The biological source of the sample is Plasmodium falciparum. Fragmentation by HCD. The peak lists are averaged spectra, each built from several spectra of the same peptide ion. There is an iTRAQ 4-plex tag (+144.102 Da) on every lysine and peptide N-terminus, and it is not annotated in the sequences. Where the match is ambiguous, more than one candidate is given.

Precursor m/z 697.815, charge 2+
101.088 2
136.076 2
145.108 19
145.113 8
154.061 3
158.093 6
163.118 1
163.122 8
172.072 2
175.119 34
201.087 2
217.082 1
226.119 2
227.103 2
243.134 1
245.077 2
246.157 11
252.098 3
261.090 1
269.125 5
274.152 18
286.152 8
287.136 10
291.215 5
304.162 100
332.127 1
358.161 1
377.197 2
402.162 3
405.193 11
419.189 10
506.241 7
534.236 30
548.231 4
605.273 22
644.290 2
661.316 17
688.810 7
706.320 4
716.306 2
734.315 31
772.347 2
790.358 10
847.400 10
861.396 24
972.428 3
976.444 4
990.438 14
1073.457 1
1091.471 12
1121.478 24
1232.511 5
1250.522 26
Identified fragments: 145.108 intact tag, 158.093 y1-NH3, 175.119 y1, 201.087 internal-EA, 217.082 internal-ED-CO, 243.134 internal-EL, 245.077 internal-ED, 246.157 a1, 261.090 internal-ME, 274.152 b1, 286.152 y2-H2O, 287.136 y2-NH3, 304.162 y2, 332.127 internal-MEA, 358.161 internal-LED, 377.197 a2, 402.162 y3-NH3, 405.193 b2, 419.189 y3, 506.241 a3, 534.236 b3, 548.231 y4, 605.273 b4, 644.290 y5-NH3, 661.316 y5, 688.810 precursor-H2O^2+, 706.320 a5, 716.306 b5-H2O, 734.315 b5, 772.347 y6-H2O, 790.358 y6, 847.400 b6, 861.396 y7, 972.428 y8-H2O, 976.444 b7, 990.438 y8, 1073.457 b8-H2O, 1091.471 b8, 1121.478 y9
First choice: EMEAELEDER
Reliability: 99%
Modifications: only the fixed ones; Theoretical neutral mass: 1393.6153 Da; Cleavages seen: 9 of 9